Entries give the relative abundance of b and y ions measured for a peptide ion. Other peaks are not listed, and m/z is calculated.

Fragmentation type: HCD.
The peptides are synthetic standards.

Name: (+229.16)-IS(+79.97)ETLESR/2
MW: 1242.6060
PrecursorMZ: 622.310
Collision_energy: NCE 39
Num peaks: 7
175.119 59 y1+
262.151 100 y2+
343.254 36 b1+
391.194 5 y3+
504.278 6 y4+
605.325 18 y5+
734.368 6 y6+

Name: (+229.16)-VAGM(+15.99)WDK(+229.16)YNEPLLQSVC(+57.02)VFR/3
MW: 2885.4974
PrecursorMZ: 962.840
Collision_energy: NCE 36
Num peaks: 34
175.119 33 y1+
322.187 10 y2+
329.239 58 b1+
400.276 27 b2+
421.256 6 y3+
457.297 15 b3+
581.286 12 y4+
604.333 4 b4+
609.837 4 y10++
631.852 8 b7++
680.355 8 y5+
713.384 6 b8++
767.387 25 y6+
770.405 8 b9++
834.926 19 b10++
883.453 2 b11++
895.445 29 y7+
905.439 15 b6+
939.995 10 b12++
991.540 58 y14++
996.537 8 b13++
1008.530 23 y8+
1049.054 6 y15++
1060.566 4 b14++
1104.082 2 b15++
1121.614 10 y9+
1142.093 10 y16++
1153.616 2 b16++
1218.666 100 y10+
1233.632 2 b17++
1279.640 2 y19++
1347.709 17 y11+
1461.752 17 y12+
1624.815 8 y13+

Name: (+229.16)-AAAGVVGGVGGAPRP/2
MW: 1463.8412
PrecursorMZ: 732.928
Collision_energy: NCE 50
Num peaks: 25
116.071 11 y1+
272.172 22 y2+
301.207 98 b1+
369.224 20 y3+
372.244 68 b2+
440.262 6 y4+
443.282 40 b3+
497.283 4 y5+
500.303 100 b4+
554.305 6 y6+
599.371 63 b5+
653.373 1 y7+
698.440 13 b6+
710.394 3 y8+
755.461 10 b7+
767.416 7 y9+
812.483 22 b8+
866.484 4 y10+
911.551 2 b9+
965.553 2 y11+
968.573 2 b10+
1022.574 4 y12+
1025.594 3 b11+
1093.611 3 y13+
1164.648 4 y14+

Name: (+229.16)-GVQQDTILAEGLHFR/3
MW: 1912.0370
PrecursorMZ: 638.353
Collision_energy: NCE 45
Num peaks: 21
175.119 32 y1+
230.127 6 y3++
287.192 25 b1+
315.180 1 y5++
322.187 20 y2+
379.701 2 y6++
386.260 100 b2+
415.219 1 y7++
459.246 13 y3+
514.319 82 b3+
572.330 4 y4+
629.352 32 y5+
642.377 20 b4+
757.404 69 b5+
758.394 49 y6+
829.432 28 y7+
858.452 26 b6+
942.516 18 y8+
971.536 4 b7+
1055.600 3 y9+
1156.647 1 y10+